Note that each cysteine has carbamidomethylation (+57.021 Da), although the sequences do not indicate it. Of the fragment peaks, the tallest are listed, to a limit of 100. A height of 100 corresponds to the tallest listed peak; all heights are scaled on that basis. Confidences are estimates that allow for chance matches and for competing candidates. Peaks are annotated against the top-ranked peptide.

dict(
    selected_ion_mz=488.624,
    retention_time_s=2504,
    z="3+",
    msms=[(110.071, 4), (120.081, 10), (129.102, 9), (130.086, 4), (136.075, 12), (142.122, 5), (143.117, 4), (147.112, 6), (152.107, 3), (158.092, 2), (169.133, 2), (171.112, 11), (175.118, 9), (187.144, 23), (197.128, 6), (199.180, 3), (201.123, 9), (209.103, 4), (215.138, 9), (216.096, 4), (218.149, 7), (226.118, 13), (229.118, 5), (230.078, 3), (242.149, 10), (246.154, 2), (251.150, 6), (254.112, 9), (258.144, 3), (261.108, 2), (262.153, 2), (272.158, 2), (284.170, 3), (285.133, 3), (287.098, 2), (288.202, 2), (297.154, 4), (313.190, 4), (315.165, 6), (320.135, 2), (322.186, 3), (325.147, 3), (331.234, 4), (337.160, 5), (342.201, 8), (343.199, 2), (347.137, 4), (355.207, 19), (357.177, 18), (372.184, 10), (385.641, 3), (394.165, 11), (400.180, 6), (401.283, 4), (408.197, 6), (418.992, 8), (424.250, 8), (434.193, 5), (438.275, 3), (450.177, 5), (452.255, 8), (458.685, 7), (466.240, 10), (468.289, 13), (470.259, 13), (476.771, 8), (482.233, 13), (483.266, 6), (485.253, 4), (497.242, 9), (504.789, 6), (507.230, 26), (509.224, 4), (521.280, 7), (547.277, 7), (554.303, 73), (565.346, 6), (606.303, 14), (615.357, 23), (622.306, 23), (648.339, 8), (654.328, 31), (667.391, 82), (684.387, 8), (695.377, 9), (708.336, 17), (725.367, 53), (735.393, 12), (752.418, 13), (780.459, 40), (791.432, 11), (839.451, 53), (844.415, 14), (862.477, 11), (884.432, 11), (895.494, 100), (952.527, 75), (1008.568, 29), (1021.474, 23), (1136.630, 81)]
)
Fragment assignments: 147.112 = y(1) +K | 218.149 = y(2) +A | 355.207 = y(3) +H | 483.266 = y(4) +Q | 554.303 = y(5) +A | 667.391 = y(6) +L | 780.459 = y(7) +I | 895.494 = y(8) +D | 1008.568 = y(9) +L | 504.789 = y(9)^2 | 1136.630 = y(11) +GA | 215.138 = b(2) +LT | 684.387 = b(7) | 129.102 = y(1)-H2O | 130.086 = y(1)-NH3 | 201.123 = y(2)-NH3 | 466.240 = y(4)-NH3 | 197.128 = b(2)-H2O | 438.275 = b(5)-H2O | 615.357 = b(12)-NH3^2 | 187.144 = a(2) | 143.117 = internal-IG-CO | 171.112 = internal-IG | 209.103 = internal-HA | 229.118 = internal-LD | 242.149 = internal-IGA | 272.158 = internal-TIG | 337.160 = internal-AQH | 342.201 = internal-LDI | 343.199 = internal-TIGA | 357.177 = internal-GALD | 408.197 = internal-AQHA | 110.071 = imm(H)
Candidate: LTIGALDILAQHAK [0.99]
Formula: C66H114N18O19
Matched intensity: 48%
Bonds covered: 11 of 13
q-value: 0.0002
Protein: PUA domain-containing protein (PPAR00522_LOCUS5753, A0A7S0UQT4)
Position in protein: 87-100
Neutral mass: 1462.850 Da
Residues whose order the peaks leave open: L1-T2, G4-A5

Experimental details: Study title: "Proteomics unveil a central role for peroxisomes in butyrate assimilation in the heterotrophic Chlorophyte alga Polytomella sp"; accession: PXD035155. The sample comes from Polytomella sp. SAG 198.80. Recorded for this sample: strain: SAG 198.80; material: cells; medium: HBP medium with butyrate (1 gC/L); time: exponential growth phase. The protein sample was treated with trypsin for digestion. Instrument | Q Exactive HF.